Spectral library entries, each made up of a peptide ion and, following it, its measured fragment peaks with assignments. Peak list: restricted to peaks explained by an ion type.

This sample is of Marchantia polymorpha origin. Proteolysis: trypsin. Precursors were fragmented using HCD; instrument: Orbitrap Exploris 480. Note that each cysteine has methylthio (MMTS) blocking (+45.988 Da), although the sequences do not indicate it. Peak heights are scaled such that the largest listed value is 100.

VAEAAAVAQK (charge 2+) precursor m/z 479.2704
129.102 15 y1-H2O
130.086 5 y1-NH3
143.081 4 int AA
143.118 100 a2
147.113 14 y1
171.113 96 b2
173.092 18 int AE-CO
183.076 6 int AE-H2O
200.103 7 int AQ
201.087 27 int AE
214.118 8 int AAA
242.149 11 int AAV
254.113 6 int AEA-H2O
257.160 9 y2-H2O
258.144 17 y2-NH3
272.124 17 int AEA
272.160 2 a3
275.171 18 y2
299.171 4 int VAQ
300.155 17 b3
313.187 13 int AAAV
329.181 2 y3-NH3
343.161 18 int AEAA
346.208 54 y3
353.182 2 b4-H2O
371.191 6 b4
414.234 3 a5
424.218 8 b5-H2O
442.229 11 b5
445.276 26 y4
485.271 4 a6
495.255 3 b6-H2O
513.265 12 b6
516.313 30 y5
587.350 39 y6
658.387 51 y7
769.419 9 y8-H2O
787.429 52 y8
858.466 41 y9
Assignment confidence: confident, 99%